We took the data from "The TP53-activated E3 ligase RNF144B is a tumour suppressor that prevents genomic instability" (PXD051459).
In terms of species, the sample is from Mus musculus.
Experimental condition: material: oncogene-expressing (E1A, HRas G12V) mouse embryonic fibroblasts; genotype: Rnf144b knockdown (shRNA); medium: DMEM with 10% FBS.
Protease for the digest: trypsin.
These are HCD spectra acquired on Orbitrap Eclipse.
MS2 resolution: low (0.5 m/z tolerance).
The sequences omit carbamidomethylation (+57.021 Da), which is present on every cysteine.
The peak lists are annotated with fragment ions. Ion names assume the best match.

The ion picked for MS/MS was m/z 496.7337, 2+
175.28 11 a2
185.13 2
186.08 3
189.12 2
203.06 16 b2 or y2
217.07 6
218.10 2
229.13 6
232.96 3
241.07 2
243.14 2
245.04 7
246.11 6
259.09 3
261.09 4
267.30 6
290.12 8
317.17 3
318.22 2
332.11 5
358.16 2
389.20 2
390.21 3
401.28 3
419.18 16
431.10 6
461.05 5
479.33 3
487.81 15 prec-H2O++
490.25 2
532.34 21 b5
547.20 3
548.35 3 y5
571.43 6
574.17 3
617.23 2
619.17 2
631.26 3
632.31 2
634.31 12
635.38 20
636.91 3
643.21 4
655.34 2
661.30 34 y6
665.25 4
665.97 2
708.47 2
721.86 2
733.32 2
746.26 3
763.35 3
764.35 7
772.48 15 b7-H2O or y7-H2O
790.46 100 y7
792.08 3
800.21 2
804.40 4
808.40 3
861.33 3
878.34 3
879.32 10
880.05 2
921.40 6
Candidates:
1) MAELSEEAL: very strong
Elemental formula: C41H69N9O17S; Calculated monoisotopic mass: 991.4532 Da; Mass error: -0.4 ppm; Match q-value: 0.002; Protein match: Ubiquitin carboxyl-terminal hydrolase 5 (Usp5, P56399); Organism: Mus musculus; Termini: one end was not made by the enzyme; Residues the ladder does not order: M1-A2, E6-L9